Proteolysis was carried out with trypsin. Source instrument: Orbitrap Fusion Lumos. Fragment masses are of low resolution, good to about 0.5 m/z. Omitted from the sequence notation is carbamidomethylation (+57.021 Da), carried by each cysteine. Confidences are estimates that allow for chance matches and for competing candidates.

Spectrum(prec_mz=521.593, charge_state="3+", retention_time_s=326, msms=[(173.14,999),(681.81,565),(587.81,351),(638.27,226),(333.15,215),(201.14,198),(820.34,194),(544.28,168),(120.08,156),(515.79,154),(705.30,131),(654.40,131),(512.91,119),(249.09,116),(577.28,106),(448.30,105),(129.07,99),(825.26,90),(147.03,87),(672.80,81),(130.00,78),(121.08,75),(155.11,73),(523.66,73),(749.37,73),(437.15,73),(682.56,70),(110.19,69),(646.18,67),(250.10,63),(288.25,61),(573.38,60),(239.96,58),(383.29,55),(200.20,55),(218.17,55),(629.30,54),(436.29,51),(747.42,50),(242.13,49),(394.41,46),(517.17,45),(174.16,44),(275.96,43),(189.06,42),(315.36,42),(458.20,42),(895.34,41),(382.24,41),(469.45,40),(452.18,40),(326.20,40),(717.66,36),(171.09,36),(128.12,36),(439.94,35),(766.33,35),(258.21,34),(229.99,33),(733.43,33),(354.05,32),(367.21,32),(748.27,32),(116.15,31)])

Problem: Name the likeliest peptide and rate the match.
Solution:
#1 SISTSGPLDKEDTGR, 99%

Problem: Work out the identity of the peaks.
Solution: y3 (333.15), y4 (448.30), y5 (577.28), y6 (705.30), y7 (820.34), y10++ (544.28), y11++ (587.81), y12++ (638.27), y13++ (681.81), b2 (201.14), b3 (288.25), y13-H2O++ (672.80), a2 (173.14)

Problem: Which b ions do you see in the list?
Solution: b2 and b3.

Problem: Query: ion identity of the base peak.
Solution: m/z 173.14 corresponds to a2, i.e. the first 2 residues (SI), charge 1+, minus CO.

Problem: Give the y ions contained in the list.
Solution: y3, y4, y5, y6, y7, y10, y11, y12 and y13.

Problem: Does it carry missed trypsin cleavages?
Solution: 1 in total, after K10.